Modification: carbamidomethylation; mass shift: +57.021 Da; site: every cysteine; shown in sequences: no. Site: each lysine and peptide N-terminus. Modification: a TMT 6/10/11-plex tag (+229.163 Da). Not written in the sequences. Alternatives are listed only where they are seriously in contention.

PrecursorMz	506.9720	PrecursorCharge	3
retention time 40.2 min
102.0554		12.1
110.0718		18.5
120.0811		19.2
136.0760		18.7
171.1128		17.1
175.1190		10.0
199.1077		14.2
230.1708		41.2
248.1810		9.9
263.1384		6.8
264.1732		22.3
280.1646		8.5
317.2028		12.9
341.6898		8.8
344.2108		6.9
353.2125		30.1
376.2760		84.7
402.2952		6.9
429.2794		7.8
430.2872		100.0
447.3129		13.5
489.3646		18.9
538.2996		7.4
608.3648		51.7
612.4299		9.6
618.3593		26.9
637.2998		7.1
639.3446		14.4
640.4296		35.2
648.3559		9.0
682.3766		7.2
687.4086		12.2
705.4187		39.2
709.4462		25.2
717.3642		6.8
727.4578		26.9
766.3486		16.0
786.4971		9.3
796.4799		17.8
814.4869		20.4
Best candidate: SLPLSSPTMK
How sure: 99%
Mods: only the fixed ones
Molecular formula: C62[13C]8H121N13[15N]2O19S
Calculated monoisotopic mass: 1517.8893 Da
Mass error: +3.2 ppm
Bonds covered: 7 of 9
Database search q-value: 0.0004
Residues whose order the peaks leave open: P3-L4, T8-M9
Peak annotations: 376.2760 = y(1) +K | 608.3648 = y(3) +TM | 705.4187 = y(4) +P | 353.2125 = y(4)++ | 317.2028 = b(1) +S | 430.2872 = b(2) +L | 640.4296 = b(4) +PL | 727.4578 = b(5) +S | 814.4869 = b(6) +S | 687.4086 = y(4)-H2O | 344.2108 = y(4)-H2O++ | 709.4462 = b(5)-H2O | 796.4799 = b(6)-H2O | 402.2952 = a(2) | 612.4299 = a(4) | 786.4971 = a(6) | 171.1128 = internal PT-CO | 199.1077 = internal PT | 230.1708 = cleaved tag

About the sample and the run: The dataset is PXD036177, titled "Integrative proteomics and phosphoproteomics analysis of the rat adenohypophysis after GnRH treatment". Organism of origin: Rattus norvegicus. Cleavage enzyme: trypsin. Acquired on Q Exactive HF with HCD.